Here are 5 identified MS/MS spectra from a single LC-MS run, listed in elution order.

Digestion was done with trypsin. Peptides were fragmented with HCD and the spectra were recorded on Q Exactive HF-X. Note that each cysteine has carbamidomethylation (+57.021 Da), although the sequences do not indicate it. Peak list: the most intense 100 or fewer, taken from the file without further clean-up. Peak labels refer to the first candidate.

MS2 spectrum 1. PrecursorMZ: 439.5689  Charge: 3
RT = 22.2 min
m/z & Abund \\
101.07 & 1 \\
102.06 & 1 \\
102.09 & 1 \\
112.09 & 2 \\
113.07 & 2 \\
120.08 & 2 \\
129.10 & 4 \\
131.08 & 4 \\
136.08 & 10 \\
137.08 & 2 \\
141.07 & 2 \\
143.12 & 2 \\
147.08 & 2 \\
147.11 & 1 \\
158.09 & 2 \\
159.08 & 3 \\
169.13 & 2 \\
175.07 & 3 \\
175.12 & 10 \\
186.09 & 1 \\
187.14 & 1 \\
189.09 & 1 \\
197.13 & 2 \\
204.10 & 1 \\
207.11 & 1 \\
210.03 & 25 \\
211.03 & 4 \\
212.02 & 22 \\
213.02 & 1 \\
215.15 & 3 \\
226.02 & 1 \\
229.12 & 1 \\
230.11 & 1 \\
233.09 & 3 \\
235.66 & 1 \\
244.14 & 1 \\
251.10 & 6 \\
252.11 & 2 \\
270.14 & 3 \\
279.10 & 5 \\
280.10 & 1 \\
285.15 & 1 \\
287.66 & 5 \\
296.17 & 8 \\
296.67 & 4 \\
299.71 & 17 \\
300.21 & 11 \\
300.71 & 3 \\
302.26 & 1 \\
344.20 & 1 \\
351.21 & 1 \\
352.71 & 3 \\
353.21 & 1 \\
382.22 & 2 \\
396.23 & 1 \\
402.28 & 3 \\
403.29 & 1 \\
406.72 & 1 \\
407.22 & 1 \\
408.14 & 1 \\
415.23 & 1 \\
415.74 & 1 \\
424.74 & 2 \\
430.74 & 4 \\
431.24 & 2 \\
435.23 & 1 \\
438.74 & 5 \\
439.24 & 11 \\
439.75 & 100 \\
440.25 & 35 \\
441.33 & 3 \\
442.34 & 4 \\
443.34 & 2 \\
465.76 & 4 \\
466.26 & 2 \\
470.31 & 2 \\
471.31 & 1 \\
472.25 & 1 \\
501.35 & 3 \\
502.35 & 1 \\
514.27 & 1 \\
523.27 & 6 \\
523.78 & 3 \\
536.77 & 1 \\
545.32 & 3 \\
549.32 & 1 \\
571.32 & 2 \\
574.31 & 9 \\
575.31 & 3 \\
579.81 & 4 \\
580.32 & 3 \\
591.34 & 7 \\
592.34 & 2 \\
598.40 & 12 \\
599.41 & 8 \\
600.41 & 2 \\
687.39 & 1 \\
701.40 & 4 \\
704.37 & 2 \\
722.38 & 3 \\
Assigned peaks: Imm-Q = 101.07, Imm-R-NH3 = 112.09, y(1)-H2O = 129.10, a(2) = 131.08, b(2)-H2O = 141.07, y(1) = 147.11, b(2) = 159.08, y(6) 2+ = 351.21, y(7)-NH3 2+ = 406.72, y(7)-NH3 2+ iso1 = 407.22, y(7) 2+ = 415.23, y(8) 2+ = 465.76, y(8) 2+ iso1 = 466.26, y(9)-H2O 2+ = 514.27, y(9) 2+ = 523.27, y(9) 2+ iso1 = 523.78, y(4) = 545.32, y(10) 2+ = 579.81, y(10) 2+ iso1 = 580.32, y(6) = 701.40
Putative peptide: GTLDTQGVQNRK - fairly high, 90%
Molecular formula: C53H93N19O20
Theoretical neutral mass: 1315.6844 Da
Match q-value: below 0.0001
Precursor neutral mass: 1315.685 Da
Stretches of unproven order: G1-T2, G7-V8, Q9-R11

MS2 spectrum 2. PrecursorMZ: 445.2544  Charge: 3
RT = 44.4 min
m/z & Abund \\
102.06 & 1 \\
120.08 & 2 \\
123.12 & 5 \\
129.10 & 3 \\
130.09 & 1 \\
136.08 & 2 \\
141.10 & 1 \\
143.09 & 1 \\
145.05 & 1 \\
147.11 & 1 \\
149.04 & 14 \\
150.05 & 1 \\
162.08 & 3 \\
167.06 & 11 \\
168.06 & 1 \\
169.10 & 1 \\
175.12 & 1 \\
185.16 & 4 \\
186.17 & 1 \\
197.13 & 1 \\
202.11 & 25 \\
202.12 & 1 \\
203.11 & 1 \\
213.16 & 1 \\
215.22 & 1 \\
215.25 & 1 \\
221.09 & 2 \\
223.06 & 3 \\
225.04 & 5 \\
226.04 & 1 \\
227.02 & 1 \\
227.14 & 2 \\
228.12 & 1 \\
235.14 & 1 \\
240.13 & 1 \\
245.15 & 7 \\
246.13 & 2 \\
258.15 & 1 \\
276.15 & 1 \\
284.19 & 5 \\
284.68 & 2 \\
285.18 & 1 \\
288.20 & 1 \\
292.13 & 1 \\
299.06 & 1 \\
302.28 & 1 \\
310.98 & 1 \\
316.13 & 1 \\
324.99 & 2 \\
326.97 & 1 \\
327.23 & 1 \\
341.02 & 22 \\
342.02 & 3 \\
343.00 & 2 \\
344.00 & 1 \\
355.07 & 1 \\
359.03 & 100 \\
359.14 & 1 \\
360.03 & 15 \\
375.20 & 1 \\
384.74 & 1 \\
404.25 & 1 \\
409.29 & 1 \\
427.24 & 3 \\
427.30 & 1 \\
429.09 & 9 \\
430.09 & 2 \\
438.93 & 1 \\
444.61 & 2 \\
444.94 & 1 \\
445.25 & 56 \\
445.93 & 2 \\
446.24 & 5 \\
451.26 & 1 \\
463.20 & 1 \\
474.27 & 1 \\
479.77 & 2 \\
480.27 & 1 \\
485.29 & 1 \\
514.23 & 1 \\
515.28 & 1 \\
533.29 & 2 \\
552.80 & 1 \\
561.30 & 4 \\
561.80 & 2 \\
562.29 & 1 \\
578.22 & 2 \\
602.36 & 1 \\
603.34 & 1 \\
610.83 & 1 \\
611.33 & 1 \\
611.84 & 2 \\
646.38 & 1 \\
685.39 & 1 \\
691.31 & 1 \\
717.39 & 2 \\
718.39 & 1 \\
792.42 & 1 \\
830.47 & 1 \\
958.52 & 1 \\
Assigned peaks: Imm-E = 102.06, Imm-Y = 136.08, y(1) = 175.12, a(2) = 185.16, a(2) iso1 = 186.17, b(2) = 213.16, y(3) = 375.20, p 3+ = 445.25, y(8) 2+ = 451.26, y(4) = 474.27, y(9) 2+ = 479.77, y(9) 2+ iso1 = 480.27, y(10)-NH3 2+ = 552.80, y(10) 2+ = 561.30, y(10) 2+ iso1 = 561.80, y(5) = 602.36, y(11) 2+ = 610.83, y(11) 2+ iso1 = 611.33, y(6) = 717.39, y(6) iso1 = 718.39, y(7) = 830.47, y(9) = 958.52
Putative peptide: IVYGALDKVAER - fairly high, 90%
Molecular formula: C60H100N16O18
Theoretical neutral mass: 1332.7402 Da
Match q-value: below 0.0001
Precursor neutral mass: 1332.741 Da
Stretches of unproven order: A10-E11

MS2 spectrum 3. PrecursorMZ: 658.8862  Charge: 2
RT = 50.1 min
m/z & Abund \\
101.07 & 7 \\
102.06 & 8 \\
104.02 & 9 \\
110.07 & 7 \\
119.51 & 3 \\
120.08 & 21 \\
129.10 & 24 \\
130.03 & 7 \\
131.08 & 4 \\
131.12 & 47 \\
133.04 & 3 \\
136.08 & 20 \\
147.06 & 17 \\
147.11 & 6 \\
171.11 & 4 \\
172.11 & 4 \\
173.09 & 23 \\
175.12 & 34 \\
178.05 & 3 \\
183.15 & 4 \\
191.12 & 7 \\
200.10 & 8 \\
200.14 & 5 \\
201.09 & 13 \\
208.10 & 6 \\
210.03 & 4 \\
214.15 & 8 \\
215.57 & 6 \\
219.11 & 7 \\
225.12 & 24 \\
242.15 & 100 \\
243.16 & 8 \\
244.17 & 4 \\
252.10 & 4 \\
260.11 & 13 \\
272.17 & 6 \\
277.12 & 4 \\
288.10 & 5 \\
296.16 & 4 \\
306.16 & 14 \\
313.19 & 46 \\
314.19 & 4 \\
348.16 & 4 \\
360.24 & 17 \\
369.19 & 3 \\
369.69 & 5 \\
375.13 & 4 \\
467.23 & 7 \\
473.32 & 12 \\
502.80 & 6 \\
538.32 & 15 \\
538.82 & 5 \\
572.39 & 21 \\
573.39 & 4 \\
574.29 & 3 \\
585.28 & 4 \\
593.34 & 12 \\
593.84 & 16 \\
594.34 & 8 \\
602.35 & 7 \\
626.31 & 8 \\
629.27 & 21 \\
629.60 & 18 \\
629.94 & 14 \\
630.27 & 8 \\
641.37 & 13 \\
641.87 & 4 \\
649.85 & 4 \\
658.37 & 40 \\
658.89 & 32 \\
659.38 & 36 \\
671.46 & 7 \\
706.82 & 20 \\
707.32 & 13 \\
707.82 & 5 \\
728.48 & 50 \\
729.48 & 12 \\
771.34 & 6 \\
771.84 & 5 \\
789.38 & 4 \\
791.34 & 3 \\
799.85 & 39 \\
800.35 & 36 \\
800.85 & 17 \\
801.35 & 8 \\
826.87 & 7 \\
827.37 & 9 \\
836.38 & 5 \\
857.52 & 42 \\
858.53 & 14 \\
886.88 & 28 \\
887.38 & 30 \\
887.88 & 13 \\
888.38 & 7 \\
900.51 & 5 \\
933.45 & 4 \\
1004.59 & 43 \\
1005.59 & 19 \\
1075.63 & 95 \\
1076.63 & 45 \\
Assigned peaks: Imm-Q = 101.07, Imm-E = 102.06, Imm-F = 120.08, int IG = 171.11, int QA-CO = 172.11, y(1) = 175.12, int AF-CO = 191.12, int QA = 200.10, a(2) = 214.15, int AF = 219.11, b(2)-NH3 = 225.12, b(2) = 242.15, b(2) iso1 = 243.16, int FE = 277.12, b(3)-NH3 = 296.16, b(3) = 313.19, b(3) iso1 = 314.19, int AFE = 348.16, y(3) = 360.24, y(4) = 473.32, y(9) 2+ = 502.80, y(10) 2+ = 538.32, y(10) 2+ iso1 = 538.82, y(5) = 572.39, y(5) iso1 = 573.39, y(11)-H2O 2+ = 593.34, y(11)-NH3 2+ = 593.84, y(11)-NH3 2+ iso1 = 594.34, y(11) 2+ = 602.35, p 2+ = 658.89, p 2+ iso1 = 659.38, y(6) = 671.46, y(7) = 728.48, y(7) iso1 = 729.48, y(8) = 857.52, y(8) iso1 = 858.53, y(9) = 1004.59, y(9) iso1 = 1005.59, y(10) = 1075.63, y(10) iso1 = 1076.63
Putative peptide: LQAFEGVVIGKR - high, 99%
Molecular formula: C60H101N17O16
Theoretical neutral mass: 1315.7612 Da
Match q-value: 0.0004
Precursor neutral mass: 1315.758 Da
Stretches of unproven order: G10-K11

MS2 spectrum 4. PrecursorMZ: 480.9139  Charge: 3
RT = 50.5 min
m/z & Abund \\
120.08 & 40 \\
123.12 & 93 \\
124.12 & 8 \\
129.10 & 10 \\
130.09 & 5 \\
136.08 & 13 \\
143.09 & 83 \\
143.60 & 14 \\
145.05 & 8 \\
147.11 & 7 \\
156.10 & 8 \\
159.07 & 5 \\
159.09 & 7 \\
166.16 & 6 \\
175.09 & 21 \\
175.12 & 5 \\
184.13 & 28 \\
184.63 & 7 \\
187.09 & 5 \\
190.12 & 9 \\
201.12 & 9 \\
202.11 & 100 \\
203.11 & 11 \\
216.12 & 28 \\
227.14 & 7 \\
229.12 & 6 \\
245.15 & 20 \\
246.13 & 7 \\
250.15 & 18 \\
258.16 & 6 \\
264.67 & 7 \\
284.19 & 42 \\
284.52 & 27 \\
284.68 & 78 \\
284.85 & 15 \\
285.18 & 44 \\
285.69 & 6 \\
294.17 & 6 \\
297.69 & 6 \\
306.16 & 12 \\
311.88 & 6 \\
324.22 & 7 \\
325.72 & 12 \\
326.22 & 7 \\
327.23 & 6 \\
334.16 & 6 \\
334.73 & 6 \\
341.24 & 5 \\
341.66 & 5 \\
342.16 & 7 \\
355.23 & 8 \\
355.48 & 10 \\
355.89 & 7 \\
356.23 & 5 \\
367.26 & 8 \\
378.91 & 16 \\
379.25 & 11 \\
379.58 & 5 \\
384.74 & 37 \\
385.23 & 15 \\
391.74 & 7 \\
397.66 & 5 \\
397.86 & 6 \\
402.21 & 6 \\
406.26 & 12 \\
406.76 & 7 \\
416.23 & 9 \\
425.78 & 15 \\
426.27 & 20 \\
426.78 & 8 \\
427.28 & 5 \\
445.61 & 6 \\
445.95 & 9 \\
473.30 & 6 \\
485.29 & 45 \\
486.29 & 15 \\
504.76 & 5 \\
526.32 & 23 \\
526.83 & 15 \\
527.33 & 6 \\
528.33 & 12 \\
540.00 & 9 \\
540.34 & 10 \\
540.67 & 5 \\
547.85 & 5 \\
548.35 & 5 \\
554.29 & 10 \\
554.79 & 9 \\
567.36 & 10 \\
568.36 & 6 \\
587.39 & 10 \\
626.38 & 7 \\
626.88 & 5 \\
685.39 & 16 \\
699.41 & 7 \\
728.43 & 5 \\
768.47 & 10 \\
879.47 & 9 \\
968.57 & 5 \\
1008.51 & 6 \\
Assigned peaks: Imm-F = 120.08, y(1)-H2O = 129.10, y(1)-NH3 = 130.09, y(1) = 147.11, Imm-W = 159.09, a(2) = 306.16, b(2) = 334.16, y(8) 2+ = 504.76, y(9) 2+ = 554.29, y(9) 2+ iso1 = 554.79, y(7) = 879.47, y(8) = 1008.51
Putative peptide: FWVESENRFVK - fairly high, 90%
Molecular formula: C68H97N17O18
Theoretical neutral mass: 1439.7197 Da
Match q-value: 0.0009
Precursor neutral mass: 1439.720 Da
Stretches of unproven order: F1-W2, S5-V10

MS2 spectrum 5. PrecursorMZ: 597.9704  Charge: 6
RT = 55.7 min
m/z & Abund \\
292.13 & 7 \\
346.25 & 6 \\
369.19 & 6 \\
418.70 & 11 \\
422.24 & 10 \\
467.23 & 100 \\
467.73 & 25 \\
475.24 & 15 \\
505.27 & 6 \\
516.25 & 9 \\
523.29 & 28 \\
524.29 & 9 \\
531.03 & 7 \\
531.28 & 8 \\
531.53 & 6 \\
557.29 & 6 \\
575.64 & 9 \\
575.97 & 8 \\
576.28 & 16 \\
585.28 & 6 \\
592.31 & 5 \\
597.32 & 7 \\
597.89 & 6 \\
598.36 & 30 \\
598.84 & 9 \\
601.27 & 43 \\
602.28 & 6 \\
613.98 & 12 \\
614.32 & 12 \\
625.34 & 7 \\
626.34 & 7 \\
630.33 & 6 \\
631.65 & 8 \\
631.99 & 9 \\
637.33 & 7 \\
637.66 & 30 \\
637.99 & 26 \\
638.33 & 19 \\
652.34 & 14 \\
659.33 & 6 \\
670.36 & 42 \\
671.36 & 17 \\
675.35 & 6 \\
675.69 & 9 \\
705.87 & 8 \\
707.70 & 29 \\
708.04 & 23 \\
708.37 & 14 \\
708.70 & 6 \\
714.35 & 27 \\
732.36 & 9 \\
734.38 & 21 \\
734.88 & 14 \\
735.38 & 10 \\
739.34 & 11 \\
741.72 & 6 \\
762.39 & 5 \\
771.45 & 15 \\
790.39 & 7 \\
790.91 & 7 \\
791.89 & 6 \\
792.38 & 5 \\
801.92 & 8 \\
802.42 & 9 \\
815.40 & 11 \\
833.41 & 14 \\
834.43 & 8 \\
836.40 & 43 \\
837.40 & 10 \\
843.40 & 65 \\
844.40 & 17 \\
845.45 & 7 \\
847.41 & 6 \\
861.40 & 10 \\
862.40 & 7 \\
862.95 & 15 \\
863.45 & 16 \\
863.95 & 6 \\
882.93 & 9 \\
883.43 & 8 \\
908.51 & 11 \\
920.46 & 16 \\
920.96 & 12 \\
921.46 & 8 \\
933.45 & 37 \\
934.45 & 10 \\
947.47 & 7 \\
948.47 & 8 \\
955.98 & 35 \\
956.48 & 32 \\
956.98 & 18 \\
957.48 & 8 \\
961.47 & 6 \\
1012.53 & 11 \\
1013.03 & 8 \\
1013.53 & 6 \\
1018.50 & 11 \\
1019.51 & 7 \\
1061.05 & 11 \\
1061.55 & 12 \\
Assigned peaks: y(3) = 346.25, int PPAGV = 422.24, int GVFY = 467.23, b(6)-H2O = 505.27, b(6) = 523.29, b(6) iso1 = 524.29, y(16) 3+ = 575.64, y(16) 3+ iso1 = 575.97, int PRGDAK = 625.34, y(11) 2+ = 637.33, b(7)-H2O = 652.34, b(7) = 670.36, b(7) iso1 = 671.36, y(12) 2+ = 705.87, y(13) 2+ = 734.38, y(13) 2+ iso1 = 734.88, y(13) 2+ iso2 = 735.38, y(7) = 771.45, y(14) 2+ = 790.91, b(8)-H2O = 815.40, b(8) = 833.41, y(15) 2+ = 834.43, y(16) 2+ = 862.95, y(16) 2+ iso1 = 863.45, y(16) 2+ iso2 = 863.95, y(8) = 908.51, b(9) = 961.47, b(10) = 1018.50, b(10) iso1 = 1019.51
Putative peptide: TPPAGVFYQGWSATPIANGSLGHDIHHPRGDAKK - fairly high, 90%
Molecular formula: C161H240N48O46
Theoretical neutral mass: 3581.7916 Da
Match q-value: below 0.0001
Precursor neutral mass: 3581.779 Da
Stretches of unproven order: T1-V6, W11-N18, D24-H26, P28-D31, A32-K34